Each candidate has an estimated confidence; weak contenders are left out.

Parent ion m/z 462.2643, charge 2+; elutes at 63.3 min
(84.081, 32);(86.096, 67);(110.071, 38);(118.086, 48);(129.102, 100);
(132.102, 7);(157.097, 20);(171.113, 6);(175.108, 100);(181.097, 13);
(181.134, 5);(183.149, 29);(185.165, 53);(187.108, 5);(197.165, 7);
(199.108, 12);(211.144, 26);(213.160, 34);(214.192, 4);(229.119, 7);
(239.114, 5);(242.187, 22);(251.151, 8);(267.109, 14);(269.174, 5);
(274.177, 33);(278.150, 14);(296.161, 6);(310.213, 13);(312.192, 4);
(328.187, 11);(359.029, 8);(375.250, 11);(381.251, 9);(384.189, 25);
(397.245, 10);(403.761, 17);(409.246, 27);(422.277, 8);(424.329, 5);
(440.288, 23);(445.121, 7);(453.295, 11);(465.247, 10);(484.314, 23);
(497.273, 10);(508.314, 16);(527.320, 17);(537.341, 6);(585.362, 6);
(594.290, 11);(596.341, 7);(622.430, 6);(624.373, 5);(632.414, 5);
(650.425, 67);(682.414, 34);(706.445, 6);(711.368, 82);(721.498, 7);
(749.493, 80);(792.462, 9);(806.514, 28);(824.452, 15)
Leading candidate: VLDVIHEV (confidence 80%); alternatively VIDVIHEV (confidence 15%)
Explained peaks (top candidate):
| m/z | ion |
|---|---|
| 118.09 | y1 |
| 384.19 | y3 |
| 497.27 | y4 |
| 596.34 | y5 |
| 711.37 | y6 |
| 824.45 | y7 |
| 213.16 | b2 |
| 328.19 | b3 |
| 229.12 | y2-H2O |
| 409.25 | b4-H2O |
| 185.17 | a2 |
| 465.25 | internal DVIH |
| 86.10 | Imm-L/I |
| 110.07 | Imm-H |
Probably co-isolated: KIPTPIVGV (2+, m/z 462.30): y2 175.11, b2 242.19, y3 274.18, b4 440.29, y5 484.31, b5 537.34, y6 585.36, b6 650.43, y7 682.41, b7 749.49, b8 806.51

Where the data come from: This one is from Homo sapiens. The sample: run type: fraction series; strain: SK-N-MC expressing HLA-A*02:01; material: cells; health: Ewing sarcoma; treatment: interferon gamma; dose: 100 IU/mL; time: 24 h; extract: HLA class I peptides (bb7.2 immunoprecipitation); fraction: 1. Digestion enzyme: none used. For these measurements the instrument was Orbitrap Fusion and fragmentation was done by HCD.